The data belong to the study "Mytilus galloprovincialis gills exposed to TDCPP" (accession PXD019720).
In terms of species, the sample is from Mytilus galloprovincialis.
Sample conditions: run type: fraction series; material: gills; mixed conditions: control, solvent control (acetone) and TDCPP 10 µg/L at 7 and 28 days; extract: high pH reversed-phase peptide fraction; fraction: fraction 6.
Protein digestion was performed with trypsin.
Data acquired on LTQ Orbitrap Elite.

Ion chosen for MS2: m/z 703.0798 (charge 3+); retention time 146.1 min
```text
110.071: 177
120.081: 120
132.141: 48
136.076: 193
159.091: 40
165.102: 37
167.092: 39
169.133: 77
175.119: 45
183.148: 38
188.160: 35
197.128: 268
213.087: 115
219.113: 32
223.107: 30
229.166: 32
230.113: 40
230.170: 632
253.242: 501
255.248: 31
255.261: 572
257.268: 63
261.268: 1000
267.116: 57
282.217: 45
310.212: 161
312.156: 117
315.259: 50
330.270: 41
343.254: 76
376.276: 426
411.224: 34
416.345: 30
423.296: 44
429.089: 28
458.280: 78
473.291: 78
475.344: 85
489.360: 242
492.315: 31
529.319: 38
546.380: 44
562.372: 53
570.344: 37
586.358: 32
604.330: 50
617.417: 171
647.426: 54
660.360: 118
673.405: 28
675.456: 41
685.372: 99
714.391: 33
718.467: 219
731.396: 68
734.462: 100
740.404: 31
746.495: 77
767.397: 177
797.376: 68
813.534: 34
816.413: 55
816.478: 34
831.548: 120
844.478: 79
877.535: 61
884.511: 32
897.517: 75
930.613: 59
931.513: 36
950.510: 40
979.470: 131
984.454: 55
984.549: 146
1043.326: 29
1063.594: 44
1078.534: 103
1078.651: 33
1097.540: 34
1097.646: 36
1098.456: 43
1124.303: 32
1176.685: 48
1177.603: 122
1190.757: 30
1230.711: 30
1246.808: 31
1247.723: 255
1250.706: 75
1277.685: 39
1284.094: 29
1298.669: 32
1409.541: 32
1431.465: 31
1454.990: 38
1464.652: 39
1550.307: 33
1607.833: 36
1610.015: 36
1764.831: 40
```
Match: YMDK[TMT6plex]PDVVVLTQLK[TMT6plex] - 99%
Modifications: a TMT 6/10/11-plex tag on K4 and a TMT 6/10/11-plex tag on K14
Calculated mass: 2106.2164 Da
Intensity explained: 31%
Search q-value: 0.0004
Precursor neutral mass: 2106.218 Da
Order not shown by the fragments: Y1-K4, P5-D6
Annotation: 136.08: Imm-Y; 230.17: tag ion; 267.12: a2; 312.16: internal-PDV; 376.28: y1; 411.22: internal-PDVV; 489.36: y2; 570.34: internal-DK[TMT6plex]P; 604.33: internal-MDK[TMT6plex]; 617.42: y3; 685.37: internal-DK[TMT6plex]PD; 718.47: y4; 767.40: b4; 813.53: y5-18; 831.55: y5; 930.61: y6; 979.47: b6; 1078.53: b7; 1177.60: b8